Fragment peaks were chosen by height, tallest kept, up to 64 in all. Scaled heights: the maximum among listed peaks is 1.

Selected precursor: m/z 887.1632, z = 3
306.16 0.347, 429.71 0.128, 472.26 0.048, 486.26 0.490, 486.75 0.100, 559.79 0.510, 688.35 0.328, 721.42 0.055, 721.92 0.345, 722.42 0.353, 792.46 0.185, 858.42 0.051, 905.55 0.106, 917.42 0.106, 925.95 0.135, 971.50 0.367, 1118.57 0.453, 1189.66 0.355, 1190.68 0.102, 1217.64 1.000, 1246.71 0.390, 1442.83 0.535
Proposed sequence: (pyro)-QHPGRLDAIFVPVGGGGLIAGIAAYVK
How sure: very likely
Monoisotopic mass: 2658.4646 Da; Error: +1.2 ppm; Share of listed intensity explained: 77%; Backbone bonds with an ion: 8 of 26; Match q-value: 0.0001; Protein: L-threonine dehydratase (ilvA-II, Q88CN1); Position in protein: 165-191; Measured neutral mass: 2658.468 Da; Order taken from the database: Q1-A8, P12-V13, G14-L18, G21-K27
Annotation: 429.71 [b8 2+]; 486.26 [b9 2+]; 559.79 [b10 2+]; 721.42 [y7]; 721.92 [y16 2+]; 722.42 [y16 2+ iso1]; 792.46 [y8]; 858.42 [b8]; 905.55 [y9]; 971.50 [b9]; 1118.57 [b10]; 1217.64 [b11]; 1246.71 [y14]; 1442.83 [y16]

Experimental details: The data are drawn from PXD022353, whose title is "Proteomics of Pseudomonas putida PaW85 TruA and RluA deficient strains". Organism of origin: Pseudomonas putida KT2440. Conditions of this sample: strain: PaW85 (KT2440 isogenic); material: whole cells; genotype: wild type; medium: M9 glucose + casamino acids; time: mid-log phase. Proteolytic enzyme: trypsin. Mass spectrometer used: LTQ Orbitrap XL.